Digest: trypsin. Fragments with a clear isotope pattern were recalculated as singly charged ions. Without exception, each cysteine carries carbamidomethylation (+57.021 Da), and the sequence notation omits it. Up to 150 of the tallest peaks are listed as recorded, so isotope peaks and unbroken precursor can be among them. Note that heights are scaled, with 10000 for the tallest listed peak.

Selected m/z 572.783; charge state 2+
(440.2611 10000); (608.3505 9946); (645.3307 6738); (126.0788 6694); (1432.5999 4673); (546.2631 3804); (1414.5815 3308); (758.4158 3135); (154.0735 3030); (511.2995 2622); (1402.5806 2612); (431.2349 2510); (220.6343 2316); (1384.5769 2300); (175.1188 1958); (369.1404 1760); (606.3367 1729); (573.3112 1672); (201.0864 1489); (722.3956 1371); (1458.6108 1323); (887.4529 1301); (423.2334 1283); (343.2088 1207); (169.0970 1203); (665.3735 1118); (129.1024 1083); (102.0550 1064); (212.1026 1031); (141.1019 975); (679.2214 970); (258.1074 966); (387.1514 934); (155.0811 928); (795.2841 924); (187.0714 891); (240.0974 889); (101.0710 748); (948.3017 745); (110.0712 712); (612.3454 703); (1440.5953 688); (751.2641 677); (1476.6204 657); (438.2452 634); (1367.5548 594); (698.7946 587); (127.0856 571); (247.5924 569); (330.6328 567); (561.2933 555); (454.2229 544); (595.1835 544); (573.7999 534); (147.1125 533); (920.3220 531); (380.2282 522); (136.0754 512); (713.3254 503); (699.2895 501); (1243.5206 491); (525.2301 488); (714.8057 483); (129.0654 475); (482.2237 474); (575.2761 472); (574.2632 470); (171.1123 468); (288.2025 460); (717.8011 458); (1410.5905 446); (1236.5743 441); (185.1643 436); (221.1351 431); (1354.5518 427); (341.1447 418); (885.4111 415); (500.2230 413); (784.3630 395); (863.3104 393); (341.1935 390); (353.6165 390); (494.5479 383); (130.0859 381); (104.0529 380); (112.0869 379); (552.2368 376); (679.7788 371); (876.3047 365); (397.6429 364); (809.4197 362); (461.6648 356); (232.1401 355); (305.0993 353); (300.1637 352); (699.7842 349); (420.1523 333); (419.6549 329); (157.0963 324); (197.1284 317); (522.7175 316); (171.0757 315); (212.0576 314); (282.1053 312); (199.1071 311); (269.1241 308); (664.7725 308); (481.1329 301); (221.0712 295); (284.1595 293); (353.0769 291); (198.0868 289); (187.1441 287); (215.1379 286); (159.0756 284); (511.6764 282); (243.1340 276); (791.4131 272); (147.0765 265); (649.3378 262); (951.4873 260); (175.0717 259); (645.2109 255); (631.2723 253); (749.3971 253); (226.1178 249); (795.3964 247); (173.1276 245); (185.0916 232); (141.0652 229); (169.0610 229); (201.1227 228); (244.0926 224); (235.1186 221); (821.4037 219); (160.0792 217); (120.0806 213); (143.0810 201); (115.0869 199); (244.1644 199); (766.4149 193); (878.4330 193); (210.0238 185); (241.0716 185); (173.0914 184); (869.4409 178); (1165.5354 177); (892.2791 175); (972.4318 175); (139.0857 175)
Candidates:
#1 EGAEIVDAQGR: firm
Modified residues: none
Calculated mass: 1143.5520 Da
Backbone bonds with an ion: 8 of 10
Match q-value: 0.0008
Order taken from the database: E1-G2, A8-Q9
Fragment assignments:
101.0710 → imm. Q
102.0550 → a1
112.0869 → imm. R-NH3
159.0756 → a2
169.0610 → b2-H2O
175.1188 → y1
187.0714 → b2
232.1401 → y2
240.0974 → b3-H2O
258.1074 → b3
369.1404 → b4-H2O
387.1514 → b4
431.2349 → y4
482.2237 → b5-H2O
546.2631 → y5
645.3307 → y6
758.4158 → y7
869.4409 → y8-H2O
887.4529 → y8